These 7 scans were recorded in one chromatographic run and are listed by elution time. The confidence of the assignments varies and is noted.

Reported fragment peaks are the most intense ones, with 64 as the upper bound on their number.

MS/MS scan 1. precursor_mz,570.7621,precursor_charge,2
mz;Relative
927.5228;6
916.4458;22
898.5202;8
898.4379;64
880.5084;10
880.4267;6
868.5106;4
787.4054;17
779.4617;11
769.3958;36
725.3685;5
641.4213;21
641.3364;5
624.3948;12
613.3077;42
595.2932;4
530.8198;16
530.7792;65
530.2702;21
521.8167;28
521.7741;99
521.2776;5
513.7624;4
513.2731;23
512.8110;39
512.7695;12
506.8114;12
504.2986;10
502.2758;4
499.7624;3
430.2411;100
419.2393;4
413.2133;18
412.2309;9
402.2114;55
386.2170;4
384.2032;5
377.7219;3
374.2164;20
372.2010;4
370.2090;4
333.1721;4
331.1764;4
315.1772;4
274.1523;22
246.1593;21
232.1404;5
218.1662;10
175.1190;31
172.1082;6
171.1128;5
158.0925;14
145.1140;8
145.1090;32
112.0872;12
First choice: [+144.1021]-EGAQT[+79.9663]PTGR, secure
Elemental formula: C40[13C]3H74N14[15N]O19P
Bond coverage: 7 of 8
Protein's organism: Mus musculus
Neutral mass: 1139.510 Da
Assigned peaks:
m/z 112.0872: R-NH3 immonium
m/z 145.1090: intact tag
m/z 158.0925: y1-NH3
m/z 175.1190: y1
m/z 232.1404: y2
m/z 246.1593: a1
m/z 274.1523: b1
m/z 315.1772: y3-H2O
m/z 331.1764: b2
m/z 374.2164: a3
m/z 384.2032: b3-H2O
m/z 402.2114: b3
m/z 412.2309: y4-H2O
m/z 413.2133: y4-NH3
m/z 430.2411: y4
m/z 502.2758: a4
m/z 513.2731: y5-H3PO4
m/z 521.7741: precursor-H3PO4++
m/z 530.2702: b4
m/z 613.3077: b5-H3PO4
m/z 641.3364: y6-H3PO4
m/z 769.3958: y8-H3PO4

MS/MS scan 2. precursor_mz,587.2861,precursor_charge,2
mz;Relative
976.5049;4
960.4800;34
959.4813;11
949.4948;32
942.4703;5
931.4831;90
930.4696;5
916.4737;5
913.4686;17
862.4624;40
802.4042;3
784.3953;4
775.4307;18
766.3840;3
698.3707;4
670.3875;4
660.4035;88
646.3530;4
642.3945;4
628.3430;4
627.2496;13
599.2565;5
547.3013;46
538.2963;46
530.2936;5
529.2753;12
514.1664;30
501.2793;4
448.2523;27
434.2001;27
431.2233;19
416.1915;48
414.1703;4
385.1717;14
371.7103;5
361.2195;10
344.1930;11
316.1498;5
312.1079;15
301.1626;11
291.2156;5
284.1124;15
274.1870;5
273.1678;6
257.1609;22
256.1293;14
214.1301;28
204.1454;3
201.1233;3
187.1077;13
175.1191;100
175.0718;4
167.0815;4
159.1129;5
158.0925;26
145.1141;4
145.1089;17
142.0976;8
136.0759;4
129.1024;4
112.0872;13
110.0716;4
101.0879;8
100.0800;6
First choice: [+144.1021]-S[+79.9663]SDIVSSVR, secure
Elemental formula: C42[13C]3H81N13[15N]O20P
Bond coverage: 8 of 8
Protein's organism: Mus musculus
Neutral mass: 1172.558 Da
Assigned peaks:
m/z 112.0872: R-NH3 immonium
m/z 145.1089: intact tag
m/z 158.0925: y1-NH3
m/z 159.1129: int(VS-CO)
m/z 175.0718: int(SS)
m/z 175.1191: y1
m/z 187.1077: int(VS)
m/z 257.1609: y2-NH3
m/z 274.1870: y2
m/z 284.1124: a1
m/z 301.1626: b2-H3PO4
m/z 312.1079: b1
m/z 316.1498: int(SDI)
m/z 344.1930: y3-NH3
m/z 361.2195: y3
m/z 416.1915: b3-H3PO4
m/z 431.2233: y4-NH3
m/z 448.2523: y4
m/z 514.1664: b3
m/z 529.2753: b4-H3PO4
m/z 530.2936: y5-NH3
m/z 538.2963: precursor-H3PO4++
m/z 599.2565: a4
m/z 627.2496: b4
m/z 628.3430: b5-H3PO4
m/z 642.3945: y6-H2O
m/z 660.4035: y6
m/z 775.4307: y7
m/z 802.4042: b7-H3PO4
m/z 862.4624: y8

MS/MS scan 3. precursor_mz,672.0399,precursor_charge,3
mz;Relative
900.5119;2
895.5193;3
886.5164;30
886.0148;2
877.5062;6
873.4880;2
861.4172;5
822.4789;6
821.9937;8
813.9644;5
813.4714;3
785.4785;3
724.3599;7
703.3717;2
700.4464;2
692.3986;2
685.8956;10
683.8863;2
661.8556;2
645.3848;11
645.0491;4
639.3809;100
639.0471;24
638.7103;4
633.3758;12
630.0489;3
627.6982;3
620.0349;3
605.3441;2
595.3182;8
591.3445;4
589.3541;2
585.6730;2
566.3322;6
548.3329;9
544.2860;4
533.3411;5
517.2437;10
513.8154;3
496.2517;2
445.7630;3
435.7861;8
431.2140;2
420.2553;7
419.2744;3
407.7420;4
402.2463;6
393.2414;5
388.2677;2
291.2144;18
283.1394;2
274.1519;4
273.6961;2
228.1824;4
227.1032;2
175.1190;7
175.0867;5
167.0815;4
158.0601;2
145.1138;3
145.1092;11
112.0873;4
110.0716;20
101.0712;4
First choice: [+144.1021]-EK[+144.1021]GLS[+79.9663]LQSNRIEK[+144.1021], secure
Elemental formula: C75[13C]9H149N23[15N]3O28P
Bond coverage: 7 of 12
Protein's organism: Mus musculus
Neutral mass: 2013.098 Da
Assigned peaks:
m/z 101.0712: Q immonium
m/z 112.0873: R-NH3 immonium
m/z 145.1092: intact tag
m/z 274.1519: b1
m/z 291.2144: y1
m/z 393.2414: b5-H3PO4++
m/z 402.2463: y5++
m/z 420.2553: y2
m/z 445.7630: y6++
m/z 513.8154: b7-H3PO4++
m/z 533.3411: y3
m/z 566.3322: y8++
m/z 639.3809: precursor-H3PO4+++
m/z 685.8956: y11-H3PO4++
m/z 692.3986: b10-H3PO4++
m/z 785.4785: b5-H3PO4
m/z 813.4714: b12-H3PO4++
m/z 821.9937: y12-H3PO4++
m/z 873.4880: y6-NH3

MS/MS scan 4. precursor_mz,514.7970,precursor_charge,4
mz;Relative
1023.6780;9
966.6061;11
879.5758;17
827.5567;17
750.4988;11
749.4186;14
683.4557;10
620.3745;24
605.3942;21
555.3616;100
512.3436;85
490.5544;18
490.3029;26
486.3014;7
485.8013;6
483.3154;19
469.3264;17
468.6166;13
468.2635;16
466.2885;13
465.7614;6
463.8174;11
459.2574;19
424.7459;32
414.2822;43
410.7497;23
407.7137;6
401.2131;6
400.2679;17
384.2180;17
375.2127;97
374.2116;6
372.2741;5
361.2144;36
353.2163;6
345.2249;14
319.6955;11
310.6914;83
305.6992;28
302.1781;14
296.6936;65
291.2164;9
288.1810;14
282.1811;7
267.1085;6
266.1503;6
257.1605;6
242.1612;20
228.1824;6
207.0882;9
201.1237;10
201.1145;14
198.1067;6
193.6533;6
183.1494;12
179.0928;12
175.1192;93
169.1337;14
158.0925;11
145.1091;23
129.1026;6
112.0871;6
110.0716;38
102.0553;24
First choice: [+144.1021]-RIS[+79.9663]HEVSPVK[+144.1021]PIAVR, secure
Elemental formula: C83[13C]6H155N26[15N]2O25P
Bond coverage: 7 of 14
Protein's organism: Mus musculus
Neutral mass: 2055.159 Da
Assigned peaks:
m/z 102.0553: E immonium
m/z 110.0716: H immonium
m/z 112.0871: R-NH3 immonium
m/z 145.1091: intact tag
m/z 158.0925: y1-NH3
m/z 175.1192: y1
m/z 242.1612: b3-H3PO4++
m/z 257.1605: y2-NH3
m/z 267.1085: int(HE)
m/z 282.1811: int(PIA)
m/z 310.6914: b4-H3PO4++
m/z 345.2249: y3
m/z 372.2741: int(VK[+144.1021])
m/z 375.2127: b5-H3PO4++
m/z 414.2822: y6++
m/z 424.7459: b6-H3PO4++
m/z 463.8174: y7++
m/z 468.2635: b7-H3PO4++
m/z 469.3264: int(PVK[+144.1021])
m/z 483.3154: b3-H3PO4
m/z 490.3029: precursor-H3PO4++++
m/z 490.5544: precursor-H3PO4++++ 13C
m/z 512.3436: y8++
m/z 555.3616: y5
m/z 605.3942: y10++
m/z 620.3745: b4-H3PO4
m/z 749.4186: b5-H3PO4
m/z 750.4988: int(PVK[+144.1021]PIA)
m/z 827.5567: y6
m/z 1023.6780: y8

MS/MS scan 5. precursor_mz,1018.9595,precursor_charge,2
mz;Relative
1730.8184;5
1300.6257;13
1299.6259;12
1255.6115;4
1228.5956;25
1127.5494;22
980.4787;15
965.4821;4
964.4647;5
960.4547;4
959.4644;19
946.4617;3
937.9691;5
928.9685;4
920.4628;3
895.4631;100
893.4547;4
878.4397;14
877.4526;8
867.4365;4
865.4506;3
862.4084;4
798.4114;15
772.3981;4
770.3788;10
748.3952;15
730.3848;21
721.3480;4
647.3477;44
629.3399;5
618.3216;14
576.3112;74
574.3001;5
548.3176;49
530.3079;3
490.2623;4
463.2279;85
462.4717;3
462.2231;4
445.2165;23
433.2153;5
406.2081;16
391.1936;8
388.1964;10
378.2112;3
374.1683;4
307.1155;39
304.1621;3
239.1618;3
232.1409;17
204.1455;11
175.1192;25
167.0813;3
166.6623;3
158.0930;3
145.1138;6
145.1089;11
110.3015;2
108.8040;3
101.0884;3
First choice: [+144.1021]-SSSGLATYS[+79.9663]PPM[+15.9949]GAVSER, secure
Elemental formula: C79[13C]3H134N22[15N]O33PS
Bond coverage: 13 of 17
Protein's organism: Mus musculus
Neutral mass: 2035.904 Da
Assigned peaks:
m/z 145.1089: intact tag
m/z 158.0930: y1-NH3
m/z 175.1192: y1
m/z 204.1455: a1
m/z 232.1409: b1
m/z 304.1621: y2
m/z 374.1683: y3-NH3
m/z 378.2112: a3
m/z 388.1964: b3-H2O
m/z 391.1936: y3
m/z 406.2081: b3
m/z 445.2165: b4-H2O
m/z 463.2279: b4
m/z 490.2623: y4
m/z 548.3176: a5
m/z 576.3112: b5
m/z 618.3216: y6
m/z 629.3399: b6-H2O
m/z 647.3477: b6
m/z 730.3848: b7-H2O
m/z 748.3952: b7
m/z 798.4114: y8-CH4SO
m/z 862.4084: y8
m/z 893.4547: b8-H2O
m/z 895.4631: y9-CH4SO
m/z 959.4644: y9
m/z 980.4787: b9-H3PO4

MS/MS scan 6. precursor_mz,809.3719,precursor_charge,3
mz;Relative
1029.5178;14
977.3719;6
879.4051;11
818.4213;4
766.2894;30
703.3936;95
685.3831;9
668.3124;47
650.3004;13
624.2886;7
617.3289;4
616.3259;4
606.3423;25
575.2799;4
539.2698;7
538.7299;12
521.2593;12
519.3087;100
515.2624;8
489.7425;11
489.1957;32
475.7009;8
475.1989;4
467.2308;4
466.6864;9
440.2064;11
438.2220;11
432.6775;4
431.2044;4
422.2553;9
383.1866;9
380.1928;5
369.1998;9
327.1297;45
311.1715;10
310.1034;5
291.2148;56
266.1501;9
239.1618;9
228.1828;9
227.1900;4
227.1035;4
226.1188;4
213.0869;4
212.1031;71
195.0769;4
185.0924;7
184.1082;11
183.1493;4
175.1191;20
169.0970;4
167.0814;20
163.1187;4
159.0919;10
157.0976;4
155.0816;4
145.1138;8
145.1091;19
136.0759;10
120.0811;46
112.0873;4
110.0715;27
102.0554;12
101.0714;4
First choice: [+144.1021]-SHS[+79.9663]TEPNVSSFPNDPSPMK[+144.1021], favoured or [+144.1021]-SHST[+79.9663]EPNVSSFPNDPSPMK[+144.1021], outside chance
The fragments leave the site open.
Protein's organism: Mus musculus
Neutral mass: 2425.094 Da
Assigned peaks (top candidate):
m/z 102.0554: E immonium
m/z 110.0715: H immonium
m/z 120.0811: F immonium
m/z 145.1091: intact tag
m/z 157.0976: int(PS-CO)
m/z 167.0814: int(PS-H2O)
m/z 184.1082: int(PN-CO)
m/z 185.0924: int(PS)
m/z 212.1031: int(PN)
m/z 213.0869: int(DP)
m/z 227.1035: int(EP)
m/z 291.2148: y1
m/z 311.1715: int(PNV)
m/z 327.1297: int(PND)
m/z 369.1998: b2
m/z 383.1866: b6-H3PO4++
m/z 422.2553: y2
m/z 438.2220: b3-H3PO4
m/z 440.2064: b7-H3PO4++
m/z 489.1957: b7++
m/z 489.7425: b8-H3PO4++
m/z 515.2624: y8++
m/z 519.3087: y3
m/z 538.7299: b8++
m/z 539.2698: b4-H3PO4
m/z 606.3423: y4
m/z 668.3124: b5-H3PO4
m/z 685.3831: y5-H2O
m/z 703.3936: y5
m/z 766.2894: b5
m/z 818.4213: y6
m/z 879.4051: b7-H3PO4
m/z 1029.5178: y8

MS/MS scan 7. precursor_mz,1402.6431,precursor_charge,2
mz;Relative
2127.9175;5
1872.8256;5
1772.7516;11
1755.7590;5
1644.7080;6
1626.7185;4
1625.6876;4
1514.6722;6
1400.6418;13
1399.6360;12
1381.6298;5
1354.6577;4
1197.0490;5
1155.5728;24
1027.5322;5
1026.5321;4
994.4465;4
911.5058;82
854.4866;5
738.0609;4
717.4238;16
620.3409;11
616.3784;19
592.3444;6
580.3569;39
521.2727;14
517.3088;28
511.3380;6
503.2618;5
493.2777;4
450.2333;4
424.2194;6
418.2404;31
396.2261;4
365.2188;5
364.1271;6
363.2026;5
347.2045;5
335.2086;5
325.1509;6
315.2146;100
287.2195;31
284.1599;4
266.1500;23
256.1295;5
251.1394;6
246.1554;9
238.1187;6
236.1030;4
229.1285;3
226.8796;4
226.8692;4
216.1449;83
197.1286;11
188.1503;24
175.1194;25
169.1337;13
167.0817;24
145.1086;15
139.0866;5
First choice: [+144.1021]-AVPVS[+79.9663]PSAVEEDEDEDGHTVVATAR, probable
Elemental formula: C111[13C]3H183N31[15N]O48P
Bond coverage: 17 of 24
Protein's organism: Mus musculus
Neutral mass: 2803.272 Da
Assigned peaks:
m/z 145.1086: intact tag
m/z 169.1337: int(VP-CO)
m/z 175.1194: y1
m/z 188.1503: a1
m/z 197.1286: int(VP)
m/z 216.1449: b1
m/z 229.1285: y2-NH3
m/z 238.1187: int(PSA-H2O)
m/z 246.1554: y2
m/z 256.1295: int(PSA)
m/z 287.2195: a2
m/z 315.2146: b2
m/z 347.2045: y3
m/z 364.1271: int(PVS[+79.9663])
m/z 418.2404: y4
m/z 511.3380: b4
m/z 517.3088: y5
m/z 580.3569: b5-H3PO4
m/z 616.3784: y6
m/z 717.4238: y7
m/z 854.4866: y8
m/z 911.5058: y9
m/z 1026.5321: y10
m/z 1027.5322: y10 13C
m/z 1155.5728: y11
m/z 1381.6298: y13-H2O
m/z 1399.6360: y13
m/z 1400.6418: y13 13C
m/z 1514.6722: y14
m/z 1625.6876: y15-H2O
m/z 1772.7516: y16

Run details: The sample under study is from Mus musculus. Sample details: material: primary astrocytes; extract: singly phosphorylated peptides; fraction: 2. The enzyme used for digestion was trypsin. Mass spectrometer used: Q Exactive.